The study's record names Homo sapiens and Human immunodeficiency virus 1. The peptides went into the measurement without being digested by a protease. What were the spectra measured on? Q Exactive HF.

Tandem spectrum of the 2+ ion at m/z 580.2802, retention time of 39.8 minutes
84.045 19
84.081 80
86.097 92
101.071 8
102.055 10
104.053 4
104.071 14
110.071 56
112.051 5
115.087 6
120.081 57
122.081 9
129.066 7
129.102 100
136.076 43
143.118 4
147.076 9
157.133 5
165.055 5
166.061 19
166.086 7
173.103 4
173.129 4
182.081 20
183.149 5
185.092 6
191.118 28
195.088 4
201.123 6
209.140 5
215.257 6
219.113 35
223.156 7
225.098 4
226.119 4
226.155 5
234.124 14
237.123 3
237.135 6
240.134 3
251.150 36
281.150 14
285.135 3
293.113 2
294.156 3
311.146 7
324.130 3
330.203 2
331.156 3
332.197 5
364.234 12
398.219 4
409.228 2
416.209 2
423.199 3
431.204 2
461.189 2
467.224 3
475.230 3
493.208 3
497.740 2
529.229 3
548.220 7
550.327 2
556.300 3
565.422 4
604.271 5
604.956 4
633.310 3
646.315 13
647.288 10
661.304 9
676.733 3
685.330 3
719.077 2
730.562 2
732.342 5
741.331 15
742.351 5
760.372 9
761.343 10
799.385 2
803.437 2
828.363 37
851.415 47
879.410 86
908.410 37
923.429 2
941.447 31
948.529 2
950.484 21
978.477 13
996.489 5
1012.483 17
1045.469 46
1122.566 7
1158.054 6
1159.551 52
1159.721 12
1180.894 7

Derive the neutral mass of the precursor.
1158.546 Da = 2 × (m/z − 1.00728).

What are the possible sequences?
1) FAISHEGHVY, 0.99

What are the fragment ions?
182.081 y1 | 281.150 y2 | 475.230 y4 | 604.271 y5 | 741.331 y6 | 828.363 y7 | 941.447 y8 | 1012.483 y9 | 219.113 b2 | 332.197 b3 | 685.330 b6 | 742.351 b7 | 879.410 b8 | 978.477 b9 | 923.429 y8-H2O | 497.740 y9-H2O^2 | 431.204 b8-H2O^2 | 191.118 a2 | 851.415 a8 | 950.484 a9 | 1159.551 precursor | 173.129 internal IS-CO | 195.088 internal GH | 201.123 internal IS | 209.140 internal HV-CO | 225.098 internal SH | 237.135 internal HV | 294.156 internal GHV | 324.130 internal HEG | 423.199 internal EGHV | 461.189 internal HEGH | 467.224 internal ISHE | 84.045 immonium E-H2O | 86.097 immonium L/I | 102.055 immonium E | 110.071 immonium H | 120.081 immonium F | 136.076 immonium Y

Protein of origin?
Regulator of chromosome condensation (RCC1, P18754, Homo sapiens), residues 253 to 262.

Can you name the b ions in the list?
b2, b3, b6, b7, b8 and b9.

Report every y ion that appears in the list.
y1, y2, y4, y5, y6, y7, y8 and y9.